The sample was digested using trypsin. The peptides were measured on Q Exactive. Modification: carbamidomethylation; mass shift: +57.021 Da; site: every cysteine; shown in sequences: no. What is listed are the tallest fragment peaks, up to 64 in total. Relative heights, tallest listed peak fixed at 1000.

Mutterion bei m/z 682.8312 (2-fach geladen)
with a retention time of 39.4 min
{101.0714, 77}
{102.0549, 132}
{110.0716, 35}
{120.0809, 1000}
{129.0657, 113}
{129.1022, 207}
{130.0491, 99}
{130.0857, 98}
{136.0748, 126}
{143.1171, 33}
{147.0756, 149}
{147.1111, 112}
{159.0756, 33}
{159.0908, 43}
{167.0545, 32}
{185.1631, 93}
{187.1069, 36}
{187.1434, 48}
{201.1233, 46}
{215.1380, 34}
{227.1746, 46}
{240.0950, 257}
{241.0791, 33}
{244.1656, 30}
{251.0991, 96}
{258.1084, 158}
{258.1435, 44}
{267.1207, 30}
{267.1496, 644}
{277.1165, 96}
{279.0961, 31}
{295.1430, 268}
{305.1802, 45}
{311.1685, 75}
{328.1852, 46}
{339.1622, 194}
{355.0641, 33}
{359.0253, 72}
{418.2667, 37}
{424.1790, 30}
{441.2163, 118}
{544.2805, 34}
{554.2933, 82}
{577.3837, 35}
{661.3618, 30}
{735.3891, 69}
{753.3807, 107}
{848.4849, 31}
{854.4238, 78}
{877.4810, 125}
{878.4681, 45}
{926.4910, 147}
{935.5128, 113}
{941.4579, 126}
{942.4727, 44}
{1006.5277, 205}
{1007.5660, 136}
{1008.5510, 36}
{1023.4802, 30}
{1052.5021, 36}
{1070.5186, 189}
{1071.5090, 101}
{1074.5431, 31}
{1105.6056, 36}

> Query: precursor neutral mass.
Subtract 1.00728 from the m/z and multiply the result by 2: 1363.648 Da.

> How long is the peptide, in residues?
11 residues in total.

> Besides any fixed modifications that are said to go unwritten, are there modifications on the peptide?
Yes. What should be reported: oxidation on M9.

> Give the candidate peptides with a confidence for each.
1. FFESTAQIM(ox)FK (99%)

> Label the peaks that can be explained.
mz,ion
102.0549,imm(E)
120.0809,imm(F)
129.1022,y1-H2O
130.0857,y1-NH3
147.1111,y1
267.1496,a2
295.1430,b2
424.1790,b3
441.2163,y3
554.2933,y4
753.3807,y6
854.4238,y7
941.4579,y8
1052.5021,y9-H2O
1070.5186,y9

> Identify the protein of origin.
Proton/glutamate-aspartate symporter (gltP, P39817), residues 172 to 182.

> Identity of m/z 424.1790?
For m/z 424.1790, the assignment is b3: the first 3 residues (FFE), charge 1+.